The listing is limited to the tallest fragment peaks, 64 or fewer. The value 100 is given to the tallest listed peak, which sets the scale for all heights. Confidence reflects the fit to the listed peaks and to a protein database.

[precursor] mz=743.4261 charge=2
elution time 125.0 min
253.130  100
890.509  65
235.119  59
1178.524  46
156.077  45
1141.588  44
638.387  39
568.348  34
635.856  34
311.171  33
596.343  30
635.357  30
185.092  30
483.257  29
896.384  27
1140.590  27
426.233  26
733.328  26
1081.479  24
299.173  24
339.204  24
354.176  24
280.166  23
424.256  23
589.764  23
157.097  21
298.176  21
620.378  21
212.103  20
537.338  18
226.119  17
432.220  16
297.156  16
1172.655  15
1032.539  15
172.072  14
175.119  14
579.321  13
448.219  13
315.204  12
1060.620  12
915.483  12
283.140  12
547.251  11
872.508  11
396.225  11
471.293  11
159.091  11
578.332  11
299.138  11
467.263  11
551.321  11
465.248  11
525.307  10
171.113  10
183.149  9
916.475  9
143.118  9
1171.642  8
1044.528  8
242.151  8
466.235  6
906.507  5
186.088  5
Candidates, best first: {"SPLQGIPNVILTPH": "99%"}
Formula: C68H112N18O19
Calculated mass: 1484.8351 Da
Backbone bonds with an ion: 10 of 13
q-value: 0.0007
Peptide ends: one end was not made by the enzyme
Order not fixed by the main ion series: S1-P2, P7-V9
Fragment ions: 156.08 -> y1 | 157.10 -> a2 | 185.09 -> b2 | 235.12 -> y2-18 | 253.13 -> y2 | 280.17 -> b3-18 | 298.18 -> b3 | 299.17 -> internal LQG | 311.17 -> internal PNV | 339.20 -> internal PLQ | 354.18 -> y3 | 396.23 -> internal PLQG | 424.26 -> internal IPNV | 426.23 -> b4 | 465.25 -> b5-18 | 466.24 -> b5-17 | 467.26 -> y4 | 483.26 -> b5 | 537.34 -> internal PNVIL | 568.35 -> a6 | 578.33 -> b6-18 | 579.32 -> b6-17 | 596.34 -> b6 | 638.39 -> internal PNVILT | 872.51 -> y8-18 | 890.51 -> y8 | 906.51 -> b9 | 1060.62 -> y10 | 1171.64 -> y11-17

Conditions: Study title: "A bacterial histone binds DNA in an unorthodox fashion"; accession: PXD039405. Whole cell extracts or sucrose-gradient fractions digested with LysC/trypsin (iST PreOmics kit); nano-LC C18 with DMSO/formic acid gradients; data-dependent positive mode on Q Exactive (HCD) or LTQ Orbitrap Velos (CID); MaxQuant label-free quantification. Sample details: organism: Bdellovibrio bacteriovorus; material: cells; extract: whole cell extract; method: Q Exactive, HCD, 120 min gradient. Protein digestion was performed with trypsin. Fragmentation was carried out by HCD.